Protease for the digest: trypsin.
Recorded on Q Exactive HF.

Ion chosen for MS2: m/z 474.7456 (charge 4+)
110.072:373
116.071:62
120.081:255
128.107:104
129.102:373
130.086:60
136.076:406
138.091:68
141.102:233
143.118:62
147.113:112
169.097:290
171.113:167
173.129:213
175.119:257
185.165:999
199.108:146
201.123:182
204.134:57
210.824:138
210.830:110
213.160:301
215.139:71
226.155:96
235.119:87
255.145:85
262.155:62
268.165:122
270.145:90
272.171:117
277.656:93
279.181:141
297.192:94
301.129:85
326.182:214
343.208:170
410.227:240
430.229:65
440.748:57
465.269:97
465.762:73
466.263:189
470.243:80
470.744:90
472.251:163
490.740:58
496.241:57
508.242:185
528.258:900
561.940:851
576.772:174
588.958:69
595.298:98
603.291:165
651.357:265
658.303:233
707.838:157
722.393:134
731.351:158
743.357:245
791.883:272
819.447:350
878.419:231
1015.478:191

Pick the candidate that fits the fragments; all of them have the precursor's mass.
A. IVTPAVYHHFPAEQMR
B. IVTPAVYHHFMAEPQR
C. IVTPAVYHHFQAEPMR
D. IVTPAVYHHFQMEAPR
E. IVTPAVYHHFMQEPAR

Answer: D
b and y ions matched in the spectrum: 13 for A, 13 for B, 14 for C, 17 for D and 15 for E.

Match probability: 99%
Marked peaks: 175.119 [y(1)], 272.171 [y(2)], 343.208 [y(3)], 472.251 [y(4)], 603.291 [y(5)], 731.351 [y(6)], 878.419 [y(7)], 1015.478 [y(8)], 508.242 [y(8)(2+)], 576.772 [y(9)(2+)], 658.303 [y(10)(2+)], 707.838 [y(11)(2+)], 743.357 [y(12)(2+)], 791.883 [y(13)(2+)], 528.258 [y(13)(3+)], 561.940 [y(14)(3+)], 213.160 [b(2)], 255.145 [y(2)-NH3], 326.182 [y(3)-NH3], 185.165 [a(2)], 470.243 [prec-H2O(4+)], 141.102 [PA-CO internal], 143.118 [AV-CO internal], 169.097 [PA internal], 171.113 [AV internal], 173.129 [VT-CO internal], 199.108 [TP internal], 201.123 [VT internal], 268.165 [PAV internal], 270.145 [TPA internal], 301.129 [YH internal], 110.072 [imm. H], 120.081 [imm. F], 136.076 [imm. Y]